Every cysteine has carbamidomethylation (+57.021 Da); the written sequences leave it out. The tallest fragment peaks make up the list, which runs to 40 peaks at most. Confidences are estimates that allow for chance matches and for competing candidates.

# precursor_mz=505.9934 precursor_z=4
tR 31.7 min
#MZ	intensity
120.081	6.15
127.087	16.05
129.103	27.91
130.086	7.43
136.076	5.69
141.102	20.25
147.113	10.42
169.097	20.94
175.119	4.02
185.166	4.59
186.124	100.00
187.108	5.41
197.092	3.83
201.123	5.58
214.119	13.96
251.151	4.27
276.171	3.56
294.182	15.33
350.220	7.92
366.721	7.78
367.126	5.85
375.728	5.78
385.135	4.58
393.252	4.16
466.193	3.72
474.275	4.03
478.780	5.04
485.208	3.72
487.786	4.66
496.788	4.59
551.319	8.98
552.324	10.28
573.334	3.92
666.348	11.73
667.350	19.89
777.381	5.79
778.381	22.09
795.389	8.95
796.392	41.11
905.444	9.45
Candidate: VIHVEGMTCQHCVSHVK
Estimated confidence: uncertain, 60%
Labelled peaks: 129.103 [y1-H2O], 130.086 [y1-NH3], 147.113 [y1], 185.166 [a2], 276.171 [y5-H2O^2], 350.220 [b3], 551.319 [y5-H2O], 552.324 [y5-NH3]

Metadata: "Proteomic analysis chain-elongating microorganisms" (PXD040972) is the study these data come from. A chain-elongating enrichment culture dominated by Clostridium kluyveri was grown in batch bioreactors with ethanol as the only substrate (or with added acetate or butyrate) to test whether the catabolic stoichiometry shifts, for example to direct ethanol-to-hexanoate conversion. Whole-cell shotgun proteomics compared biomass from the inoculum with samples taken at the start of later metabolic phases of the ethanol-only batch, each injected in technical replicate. Conditions of this sample: organism: Clostridium kluyveri-dominated enrichment culture; material: cell pellet; medium: mineral medium. The peptides result from digestion with trypsin. Instrument: Q Exactive (fragmentation by HCD).